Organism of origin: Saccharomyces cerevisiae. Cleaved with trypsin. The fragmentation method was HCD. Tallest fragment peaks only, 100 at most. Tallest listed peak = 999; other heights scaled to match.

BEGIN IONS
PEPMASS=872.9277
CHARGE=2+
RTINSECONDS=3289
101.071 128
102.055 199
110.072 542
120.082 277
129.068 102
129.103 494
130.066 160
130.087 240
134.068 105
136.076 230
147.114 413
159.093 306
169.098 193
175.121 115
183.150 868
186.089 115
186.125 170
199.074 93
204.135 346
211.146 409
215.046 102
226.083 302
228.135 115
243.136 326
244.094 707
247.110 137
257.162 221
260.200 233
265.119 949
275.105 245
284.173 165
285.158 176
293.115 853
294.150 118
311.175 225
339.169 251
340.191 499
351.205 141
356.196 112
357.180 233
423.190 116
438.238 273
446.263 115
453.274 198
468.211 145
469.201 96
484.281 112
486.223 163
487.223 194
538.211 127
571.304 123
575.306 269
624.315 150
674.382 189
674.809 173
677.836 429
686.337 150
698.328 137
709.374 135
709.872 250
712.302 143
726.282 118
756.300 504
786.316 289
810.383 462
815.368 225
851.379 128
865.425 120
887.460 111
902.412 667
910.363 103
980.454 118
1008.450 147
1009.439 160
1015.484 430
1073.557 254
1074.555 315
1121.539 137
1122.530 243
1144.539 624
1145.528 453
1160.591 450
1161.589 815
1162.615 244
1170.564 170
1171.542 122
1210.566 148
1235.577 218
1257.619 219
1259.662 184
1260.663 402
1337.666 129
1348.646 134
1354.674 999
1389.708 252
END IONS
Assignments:
| m/z | ion |
|---|---|
| 147.11 | y1 +K |
| 204.14 | y2 +G |
| 351.21 | y3 +F |
| 438.24 | y4 +S |
| 624.32 | y5 +W |
| 1210.57 | y10 |
| 129.07 | b2 +AG |
| 186.09 | b3 +G |
| 285.16 | b4 +V |
| 1008.45 | b10 |
| 1121.54 | b11 +L |
| 129.10 | y1-H2O |
| 130.09 | y1-NH3 |
| 186.13 | y2-H2O |
| 101.07 | a2 |
| 257.16 | a4 |
| 980.45 | a10 |
| 102.06 | imm(E) |
| 110.07 | imm(H) |
| 120.08 | imm(F) |
| 159.09 | imm(W) |
Peptide call: AGGVLHDDENLWSFGK, 0.90
Mods: none
Elemental formula: C78H113N21O25
Calculated mass: 1743.8216 Da
Explained intensity: 19%
From protein: [Pyruvate dehydrogenase (acetyl-transferring)] kinase 2, mitochondrial (PKP2, P53170)
Location: 343-358
Organism: Saccharomyces cerevisiae
Precursor neutral mass: 1743.841 Da
Residues whose order the peaks leave open: A1-G2, L5-H6, D7-N10
Likely co-fragmented peptide: ENLEVSGENVVEADLK (2+, m/z 872.93): b2 244.09, y2 260.20, b3 357.18, y4 446.26, b4 486.22, y5 575.31, y6 674.38, y10 1073.56, y11 1160.59, y12 1259.66